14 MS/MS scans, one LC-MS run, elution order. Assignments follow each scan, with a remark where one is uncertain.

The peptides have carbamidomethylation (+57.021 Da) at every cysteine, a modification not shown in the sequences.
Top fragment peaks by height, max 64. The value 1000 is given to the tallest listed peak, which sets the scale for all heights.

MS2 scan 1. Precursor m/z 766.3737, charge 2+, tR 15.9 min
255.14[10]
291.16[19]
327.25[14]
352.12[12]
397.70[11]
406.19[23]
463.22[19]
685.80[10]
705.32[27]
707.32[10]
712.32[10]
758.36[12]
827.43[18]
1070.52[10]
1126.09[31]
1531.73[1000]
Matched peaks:
291.16 y3
406.19 y4
463.22 y5
705.32 y7
827.43 b7
327.25 a3
1531.73 prec
First choice: VVRDELDQNGDGSK [90%]
Calculated mass: 1530.7274 Da | Source protein: Glycosyltransferase (CCNA_00466, A0A0H3C5G9) | Protein's organism: Caulobacter vibrioides | Cleavage: one end was not made by the enzyme

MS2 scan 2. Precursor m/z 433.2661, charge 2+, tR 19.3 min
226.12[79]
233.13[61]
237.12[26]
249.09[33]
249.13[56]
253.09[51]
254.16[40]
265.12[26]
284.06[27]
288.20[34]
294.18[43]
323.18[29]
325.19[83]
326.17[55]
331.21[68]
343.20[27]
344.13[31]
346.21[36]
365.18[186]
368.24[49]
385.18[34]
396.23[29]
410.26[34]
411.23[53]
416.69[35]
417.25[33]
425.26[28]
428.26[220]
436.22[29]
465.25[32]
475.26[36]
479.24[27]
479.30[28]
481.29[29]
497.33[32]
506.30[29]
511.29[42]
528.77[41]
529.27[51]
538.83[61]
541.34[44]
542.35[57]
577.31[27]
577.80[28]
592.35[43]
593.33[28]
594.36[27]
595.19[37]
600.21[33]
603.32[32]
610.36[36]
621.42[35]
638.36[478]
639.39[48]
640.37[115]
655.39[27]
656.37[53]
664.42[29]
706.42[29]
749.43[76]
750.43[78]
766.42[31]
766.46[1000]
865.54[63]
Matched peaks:
331.21 y3
428.26 y4
541.34 y5
638.36 y6
766.46 y7
325.19 b3
592.35 b6
346.21 b7++
411.23 y4-NH3
749.43 y7-NH3
226.12 int. KD[Dehydrated]
365.18 int. D[Dehydrated]LPG
First choice: VKD[Dehydrated]LPGVR [85%]
Calculated mass: 864.5181 Da | Source protein: Small ribosomal subunit protein uS12 (rpsL, B8H416) | Protein's organism: Caulobacter vibrioides

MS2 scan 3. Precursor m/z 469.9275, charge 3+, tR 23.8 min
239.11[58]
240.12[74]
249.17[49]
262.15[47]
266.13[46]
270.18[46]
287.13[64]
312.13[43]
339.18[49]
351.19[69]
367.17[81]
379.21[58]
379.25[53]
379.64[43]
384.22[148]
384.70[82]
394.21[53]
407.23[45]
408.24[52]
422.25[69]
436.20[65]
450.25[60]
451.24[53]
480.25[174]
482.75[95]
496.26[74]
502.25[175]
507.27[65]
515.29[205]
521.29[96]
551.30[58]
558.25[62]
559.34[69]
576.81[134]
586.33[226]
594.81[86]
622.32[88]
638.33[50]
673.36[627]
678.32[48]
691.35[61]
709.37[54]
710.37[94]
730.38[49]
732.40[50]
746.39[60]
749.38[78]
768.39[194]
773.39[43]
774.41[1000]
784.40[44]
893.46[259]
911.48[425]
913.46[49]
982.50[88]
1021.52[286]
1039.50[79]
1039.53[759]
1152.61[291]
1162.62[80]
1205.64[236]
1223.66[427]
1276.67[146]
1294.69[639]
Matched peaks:
262.15 y2
515.29 y5
586.33 y6
673.36 y7
774.41 y8
911.48 y9
982.50 y10
1039.53 y11
1152.61 y12
576.81 y12++
1223.66 y13
1294.69 y14
893.46 y9-H2O
482.75 y10-H2O++
1021.52 y11-H2O
1205.64 y13-H2O
1276.67 y14-H2O
239.11 int. HT
266.13 int. GAH
379.21 int. IGAH
First choice: LAAIGAHTSAGT[Dehydrated]LSR [80%]; alternatively LAAIGAHTSAGTLS[Dehydrated]R [5%]
Source protein: DNA polymerase III subunit gamma/tau (dnaX, A0A0H3C6E2) | Protein's organism: Caulobacter vibrioides

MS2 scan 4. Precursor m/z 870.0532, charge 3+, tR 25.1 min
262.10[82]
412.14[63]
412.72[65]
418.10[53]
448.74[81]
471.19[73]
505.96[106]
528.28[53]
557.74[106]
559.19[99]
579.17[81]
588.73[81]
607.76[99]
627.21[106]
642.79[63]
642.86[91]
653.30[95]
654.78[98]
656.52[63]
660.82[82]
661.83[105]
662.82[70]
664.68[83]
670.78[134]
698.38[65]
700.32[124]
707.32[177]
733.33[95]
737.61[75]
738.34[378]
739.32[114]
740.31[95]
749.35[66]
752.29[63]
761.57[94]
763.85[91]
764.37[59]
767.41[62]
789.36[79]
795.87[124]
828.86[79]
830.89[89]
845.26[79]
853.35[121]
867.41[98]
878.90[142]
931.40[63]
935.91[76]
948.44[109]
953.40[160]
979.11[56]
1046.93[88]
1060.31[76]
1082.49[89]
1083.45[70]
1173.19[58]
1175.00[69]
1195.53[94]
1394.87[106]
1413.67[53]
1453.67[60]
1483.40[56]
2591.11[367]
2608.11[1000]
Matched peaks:
738.34 y6
953.40 y8
1195.53 y10
931.40 b8
642.79 b13++
763.85 b15++
878.90 b17++
935.91 b18++
559.19 b5-H2O
First choice: EDTCARPTPGAGAQ[Deamidated]IETNPGNCYK [65%]; alternatively EDTCARPTPGAGAQIETN[Deamidated]PGNCYK [10%]

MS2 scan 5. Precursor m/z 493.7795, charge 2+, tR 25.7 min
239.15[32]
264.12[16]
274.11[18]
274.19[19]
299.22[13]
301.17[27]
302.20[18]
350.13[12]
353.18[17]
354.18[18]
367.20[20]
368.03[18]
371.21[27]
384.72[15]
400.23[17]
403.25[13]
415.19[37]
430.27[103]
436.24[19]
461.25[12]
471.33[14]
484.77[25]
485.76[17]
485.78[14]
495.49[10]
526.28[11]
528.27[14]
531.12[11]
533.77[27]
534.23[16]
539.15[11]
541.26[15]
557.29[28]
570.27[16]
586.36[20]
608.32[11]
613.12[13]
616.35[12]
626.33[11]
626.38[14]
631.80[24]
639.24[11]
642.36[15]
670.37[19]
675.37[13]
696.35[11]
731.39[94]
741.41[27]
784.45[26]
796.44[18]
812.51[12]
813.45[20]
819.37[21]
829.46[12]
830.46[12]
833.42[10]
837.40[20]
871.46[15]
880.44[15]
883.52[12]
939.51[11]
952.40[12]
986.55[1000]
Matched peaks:
430.27 y4
616.35 y5
731.39 y6
371.21 b3
557.29 b4
670.37 b5
741.41 b6
239.15 b2-NH3
354.18 b3-NH3
484.77 prec-H2O++
986.55 prec
First choice: VRDWLAAR [98%]
Calculated mass: 985.5457 Da | Source protein: Cobalt-zinc-cadmium resistance protein czcD (czcD, A0A0H3C394) | Protein's organism: Caulobacter vibrioides

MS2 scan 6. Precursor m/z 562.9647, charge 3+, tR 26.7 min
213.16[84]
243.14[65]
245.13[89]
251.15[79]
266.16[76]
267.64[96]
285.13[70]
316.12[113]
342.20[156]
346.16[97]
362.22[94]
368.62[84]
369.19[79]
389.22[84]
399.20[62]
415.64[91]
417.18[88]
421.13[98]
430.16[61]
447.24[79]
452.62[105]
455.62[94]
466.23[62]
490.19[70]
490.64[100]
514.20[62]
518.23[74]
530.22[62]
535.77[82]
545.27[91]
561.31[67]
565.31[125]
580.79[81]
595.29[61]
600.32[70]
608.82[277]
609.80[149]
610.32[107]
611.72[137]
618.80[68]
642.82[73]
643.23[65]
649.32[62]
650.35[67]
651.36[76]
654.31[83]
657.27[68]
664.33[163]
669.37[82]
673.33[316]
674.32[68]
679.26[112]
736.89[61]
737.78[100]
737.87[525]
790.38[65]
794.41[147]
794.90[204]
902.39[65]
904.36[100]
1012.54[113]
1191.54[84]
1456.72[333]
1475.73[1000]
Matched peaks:
1012.54 y9
608.82 y11++
673.33 y12++
737.87 y13++
794.41 y14++
213.16 b2
342.20 b3
1191.54 b11
447.24 y8-H2O++
600.32 y11-NH3++
664.33 y12-H2O++
1456.72 y13-H2O
316.12 int. EEG
First choice: VIEEGFTDKN[Deamidated]GVLHK [60%]

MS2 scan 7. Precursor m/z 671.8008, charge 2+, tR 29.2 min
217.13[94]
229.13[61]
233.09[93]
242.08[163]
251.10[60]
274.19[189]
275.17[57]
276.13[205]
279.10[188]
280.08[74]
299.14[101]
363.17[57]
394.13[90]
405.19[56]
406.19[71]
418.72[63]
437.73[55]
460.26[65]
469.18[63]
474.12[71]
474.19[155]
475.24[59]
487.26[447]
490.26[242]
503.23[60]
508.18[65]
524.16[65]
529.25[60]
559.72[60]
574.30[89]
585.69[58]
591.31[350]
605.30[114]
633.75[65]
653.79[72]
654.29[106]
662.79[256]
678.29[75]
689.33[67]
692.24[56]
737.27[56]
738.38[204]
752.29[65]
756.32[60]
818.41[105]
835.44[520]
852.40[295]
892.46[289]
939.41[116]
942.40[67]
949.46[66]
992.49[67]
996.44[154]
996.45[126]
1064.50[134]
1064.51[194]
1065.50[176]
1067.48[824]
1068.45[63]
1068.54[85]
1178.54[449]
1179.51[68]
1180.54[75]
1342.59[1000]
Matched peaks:
274.19 y2
490.26 y4
591.31 y5
738.38 y6
835.44 y7
892.46 y8
949.46 y9
475.24 y9++
1064.50 y10
1179.51 y11
279.10 b2
394.13 b3
752.29 b7
818.41 y7-NH3
437.73 y8-H2O++
251.10 a2
662.79 prec-H2O++
1342.59 prec
1065.50 y10 iso1
First choice: YDN[Deamidated]GGPFTSEVR [99%]
Calculated mass: 1341.5837 Da | Source protein: TonB-dependent receptor (CCNA_01021, A0A0H3C6A4) | Protein's organism: Caulobacter vibrioides

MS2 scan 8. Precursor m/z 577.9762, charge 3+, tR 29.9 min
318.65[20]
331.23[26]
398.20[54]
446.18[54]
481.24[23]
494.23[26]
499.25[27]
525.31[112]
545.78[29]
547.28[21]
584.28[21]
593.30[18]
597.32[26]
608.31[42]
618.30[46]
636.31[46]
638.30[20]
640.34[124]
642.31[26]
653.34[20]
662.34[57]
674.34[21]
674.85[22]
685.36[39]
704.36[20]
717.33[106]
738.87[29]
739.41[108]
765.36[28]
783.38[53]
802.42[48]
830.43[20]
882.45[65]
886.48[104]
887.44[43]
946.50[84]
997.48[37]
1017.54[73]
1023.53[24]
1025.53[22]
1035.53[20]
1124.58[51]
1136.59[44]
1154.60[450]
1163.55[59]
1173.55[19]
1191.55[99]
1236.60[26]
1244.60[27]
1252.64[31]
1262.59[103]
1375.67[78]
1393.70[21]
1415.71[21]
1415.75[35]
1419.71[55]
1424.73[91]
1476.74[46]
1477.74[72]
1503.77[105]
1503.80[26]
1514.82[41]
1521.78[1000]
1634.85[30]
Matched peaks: -
First choice: no peptide assigned

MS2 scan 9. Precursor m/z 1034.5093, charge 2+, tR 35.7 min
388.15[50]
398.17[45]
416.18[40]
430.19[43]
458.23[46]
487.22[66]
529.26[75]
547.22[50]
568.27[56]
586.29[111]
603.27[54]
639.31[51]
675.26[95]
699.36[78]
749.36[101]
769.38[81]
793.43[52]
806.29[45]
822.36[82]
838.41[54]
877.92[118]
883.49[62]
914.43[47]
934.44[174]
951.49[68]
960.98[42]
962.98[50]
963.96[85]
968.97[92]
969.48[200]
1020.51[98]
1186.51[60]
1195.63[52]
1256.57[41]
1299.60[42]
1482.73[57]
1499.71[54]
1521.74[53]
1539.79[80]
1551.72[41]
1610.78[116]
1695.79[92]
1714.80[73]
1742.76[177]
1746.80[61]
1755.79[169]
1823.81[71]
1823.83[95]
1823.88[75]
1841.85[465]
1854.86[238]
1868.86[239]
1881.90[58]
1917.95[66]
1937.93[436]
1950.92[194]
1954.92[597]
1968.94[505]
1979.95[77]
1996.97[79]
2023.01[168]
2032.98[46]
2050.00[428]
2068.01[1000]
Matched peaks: -
First choice: unknown

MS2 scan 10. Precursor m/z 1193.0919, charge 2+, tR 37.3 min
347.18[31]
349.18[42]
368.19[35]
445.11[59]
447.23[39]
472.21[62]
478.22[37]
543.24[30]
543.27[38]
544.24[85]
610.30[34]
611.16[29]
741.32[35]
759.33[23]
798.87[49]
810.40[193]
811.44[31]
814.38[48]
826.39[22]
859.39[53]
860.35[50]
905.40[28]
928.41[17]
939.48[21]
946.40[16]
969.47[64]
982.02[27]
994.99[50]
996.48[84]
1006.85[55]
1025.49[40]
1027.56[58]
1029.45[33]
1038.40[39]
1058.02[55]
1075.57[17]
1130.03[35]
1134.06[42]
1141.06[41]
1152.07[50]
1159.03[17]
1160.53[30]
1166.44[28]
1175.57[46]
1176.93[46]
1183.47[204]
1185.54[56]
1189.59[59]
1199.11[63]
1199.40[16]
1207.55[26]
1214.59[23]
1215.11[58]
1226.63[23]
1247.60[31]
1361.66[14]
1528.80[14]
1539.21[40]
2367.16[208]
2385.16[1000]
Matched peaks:
447.23 y4
610.30 y5
810.40 y7
1025.49 y9
472.21 b5
543.24 b6
859.39 b9
946.40 b10
1160.53 b12
1247.60 b13
928.41 b10-H2O
1029.45 b11-H2O
2385.16 prec
First choice: N[Deamidated]GVEAASQTSTLSLSQSLYTNGR [75%]

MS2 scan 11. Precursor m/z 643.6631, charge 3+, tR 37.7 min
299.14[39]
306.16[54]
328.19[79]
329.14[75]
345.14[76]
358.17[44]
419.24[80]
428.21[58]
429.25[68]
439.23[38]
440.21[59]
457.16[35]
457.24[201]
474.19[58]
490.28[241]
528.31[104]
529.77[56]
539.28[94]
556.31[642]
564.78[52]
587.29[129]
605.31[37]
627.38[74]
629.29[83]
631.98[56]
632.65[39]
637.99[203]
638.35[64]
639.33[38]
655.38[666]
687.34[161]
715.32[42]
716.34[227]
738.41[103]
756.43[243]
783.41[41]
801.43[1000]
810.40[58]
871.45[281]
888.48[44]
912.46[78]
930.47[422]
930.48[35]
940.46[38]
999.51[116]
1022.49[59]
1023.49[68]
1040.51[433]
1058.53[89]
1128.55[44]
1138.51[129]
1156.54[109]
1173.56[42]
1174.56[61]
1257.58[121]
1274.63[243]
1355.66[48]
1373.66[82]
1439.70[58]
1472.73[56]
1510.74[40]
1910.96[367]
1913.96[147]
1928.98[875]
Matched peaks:
306.16 y2
419.24 y3
490.28 y4
605.31 y5
801.43 y7
930.47 y8
1058.53 y9
529.77 y9++
1173.56 y10
587.29 y10++
1373.66 y12
687.34 y12++
1472.73 y13
358.17 b3
457.24 b4
556.31 b5
655.38 b6
328.19 b6++
756.43 b7
871.45 b8
999.51 b9
1128.55 b10
564.78 b10++
1439.70 b13
1510.74 b14
783.41 y7-H2O
912.46 y8-H2O
1040.51 y9-H2O
1156.54 y10-NH3
1257.58 y11-NH3
629.29 y11-NH3++
1355.66 y12-H2O
439.23 b4-H2O
440.21 b4-NH3
539.28 b5-NH3
638.35 b6-NH3
738.41 b7-H2O
429.25 a4
528.31 a5
627.38 a6
637.99 prec-NH3+++
1928.98 prec
329.14 int. NDV
345.14 int. TDQ
428.21 int. NDVV
474.19 int. TDQE
First choice: KNDVVVTDQELT[Dehydrated]DAIMR [60%]; alternatively KNDVVVTDQELTD[Dehydrated]AIMR [30%]
Source protein: Trigger factor (tig, B8GX17) | Protein's organism: Caulobacter vibrioides

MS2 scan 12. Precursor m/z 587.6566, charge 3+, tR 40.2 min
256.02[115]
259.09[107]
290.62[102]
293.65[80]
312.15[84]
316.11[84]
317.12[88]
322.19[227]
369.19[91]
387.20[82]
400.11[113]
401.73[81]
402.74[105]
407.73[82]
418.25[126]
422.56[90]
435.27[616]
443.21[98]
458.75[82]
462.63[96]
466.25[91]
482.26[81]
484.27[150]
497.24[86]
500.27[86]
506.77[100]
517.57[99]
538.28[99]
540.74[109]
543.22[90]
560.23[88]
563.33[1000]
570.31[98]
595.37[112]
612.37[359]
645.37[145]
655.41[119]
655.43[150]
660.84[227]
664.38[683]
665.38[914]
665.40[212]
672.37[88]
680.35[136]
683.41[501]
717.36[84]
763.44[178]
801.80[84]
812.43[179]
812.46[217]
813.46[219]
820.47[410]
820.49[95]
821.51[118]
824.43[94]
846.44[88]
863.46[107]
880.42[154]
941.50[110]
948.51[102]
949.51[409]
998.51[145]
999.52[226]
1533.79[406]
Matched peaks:
322.19 y2
435.27 y3
563.33 y4
664.38 y5
763.44 y6
820.47 y7
949.51 y8
612.37 b6
683.41 b7
812.46 b8
941.50 b9
998.51 b10
418.25 y3-NH3
401.73 y7-H2O++
466.25 y8-H2O++
482.26 b5-NH3
665.40 b7-H2O
655.41 a7
259.09 int. EE
316.11 int. EEG
813.46 b8 iso1
First choice: KALEGLAEEGVTQLFR [99%]
Calculated mass: 1759.9468 Da | Source protein: Peptide chain release factor 3 (prfC, A0A0H3C769) | Protein's organism: Caulobacter vibrioides

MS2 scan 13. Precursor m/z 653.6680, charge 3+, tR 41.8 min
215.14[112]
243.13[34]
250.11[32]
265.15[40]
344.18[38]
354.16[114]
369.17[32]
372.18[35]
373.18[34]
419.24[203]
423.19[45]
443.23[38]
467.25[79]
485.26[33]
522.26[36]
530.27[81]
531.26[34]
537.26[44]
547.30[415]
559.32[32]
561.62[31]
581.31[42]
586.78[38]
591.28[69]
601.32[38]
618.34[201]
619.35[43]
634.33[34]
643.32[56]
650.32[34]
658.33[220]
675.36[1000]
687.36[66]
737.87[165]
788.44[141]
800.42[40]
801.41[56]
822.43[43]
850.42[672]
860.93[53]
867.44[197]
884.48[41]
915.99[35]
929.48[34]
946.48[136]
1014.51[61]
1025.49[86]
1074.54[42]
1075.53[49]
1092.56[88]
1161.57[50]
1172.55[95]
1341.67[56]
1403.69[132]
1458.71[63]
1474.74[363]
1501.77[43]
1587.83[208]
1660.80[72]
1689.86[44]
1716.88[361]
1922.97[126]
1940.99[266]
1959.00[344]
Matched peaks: -
First choice: unassigned

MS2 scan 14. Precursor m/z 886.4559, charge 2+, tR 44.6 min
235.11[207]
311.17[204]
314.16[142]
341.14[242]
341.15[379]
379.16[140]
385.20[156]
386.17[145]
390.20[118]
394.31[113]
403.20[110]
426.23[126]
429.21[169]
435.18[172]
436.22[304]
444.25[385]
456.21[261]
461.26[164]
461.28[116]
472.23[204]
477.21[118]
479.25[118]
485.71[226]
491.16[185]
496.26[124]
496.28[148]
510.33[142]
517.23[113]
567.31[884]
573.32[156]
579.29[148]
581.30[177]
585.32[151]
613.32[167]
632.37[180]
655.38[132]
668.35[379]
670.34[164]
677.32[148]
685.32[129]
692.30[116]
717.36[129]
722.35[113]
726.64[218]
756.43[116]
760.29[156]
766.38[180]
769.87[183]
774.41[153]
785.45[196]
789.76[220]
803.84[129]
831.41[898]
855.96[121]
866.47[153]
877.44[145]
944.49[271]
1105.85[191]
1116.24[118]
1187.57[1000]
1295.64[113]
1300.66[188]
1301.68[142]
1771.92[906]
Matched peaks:
496.26 y4
668.35 y6
831.41 y7
944.49 y8
1187.57 y10
1300.66 y11
585.32 b6
341.15 b4-H2O
567.31 b6-H2O
877.44 prec-H2O++
First choice: EAASLLN[Deamidated]QLYTAFMAK [55%]; alternatively EAASLLNQ[Deamidated]LYTAFMAK [20%]

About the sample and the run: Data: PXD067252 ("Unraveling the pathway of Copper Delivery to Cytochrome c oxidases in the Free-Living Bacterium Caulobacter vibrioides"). Taxon: Caulobacter vibrioides NA1000. Recorded for this sample: strain: NA1000; material: whole cells. The protease here was trypsin. Data were collected on timsTOF Pro.